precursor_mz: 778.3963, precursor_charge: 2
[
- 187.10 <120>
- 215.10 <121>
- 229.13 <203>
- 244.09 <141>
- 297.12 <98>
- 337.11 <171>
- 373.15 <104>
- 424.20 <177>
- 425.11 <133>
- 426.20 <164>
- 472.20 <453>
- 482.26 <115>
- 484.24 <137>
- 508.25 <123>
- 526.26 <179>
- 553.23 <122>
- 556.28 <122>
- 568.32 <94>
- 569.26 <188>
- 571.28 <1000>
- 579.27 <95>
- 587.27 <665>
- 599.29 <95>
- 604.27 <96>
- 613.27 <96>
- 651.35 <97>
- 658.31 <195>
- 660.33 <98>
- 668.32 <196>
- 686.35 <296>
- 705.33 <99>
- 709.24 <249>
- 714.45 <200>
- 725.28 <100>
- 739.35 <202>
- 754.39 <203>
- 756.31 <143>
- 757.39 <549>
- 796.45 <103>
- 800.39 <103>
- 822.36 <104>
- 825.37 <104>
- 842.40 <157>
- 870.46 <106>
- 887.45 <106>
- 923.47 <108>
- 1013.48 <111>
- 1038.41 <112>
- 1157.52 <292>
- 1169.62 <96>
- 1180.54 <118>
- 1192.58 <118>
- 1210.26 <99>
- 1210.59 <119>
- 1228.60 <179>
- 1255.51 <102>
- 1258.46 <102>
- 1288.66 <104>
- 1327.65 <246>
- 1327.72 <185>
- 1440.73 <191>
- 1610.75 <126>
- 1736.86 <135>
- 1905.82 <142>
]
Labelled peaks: b4 472.20; b5 571.28; b6 668.32; b8 842.40; b11 1157.52; b13 1327.65; b14 1440.73; y9-H2O 870.46; b8-NH3 825.37; b9-H2O 923.47; internal-PSSVTD 587.27
Leading candidate: VEENVPSSVTDVALP
ID confidence: very strong
Also possible: none found
Modifications: none
Chemical formula: C67H110N16O26
Calculated monoisotopic mass: 1554.7777 Da
Precursor error: +0.2 ppm
Bond coverage: 7 of 14
Order not fixed by the main ion series: V1-N4, V9-D11, V12-A13

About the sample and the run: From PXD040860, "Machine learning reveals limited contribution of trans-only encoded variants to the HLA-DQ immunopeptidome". Origin (species): Homo sapiens. Conditions of this sample: run type: fraction series; strain: IHW09093; material: HLA-homozygous B lymphoblastoid cells; medium: RPMI with 15% fetal bovine serum and sodium pyruvate; extract: HLA-DQ-bound peptides (SPVL3 antibody affinity eluate); fraction: RP-HPLC fraction 22. Protease: none. Source instrument: TripleTOF 5600.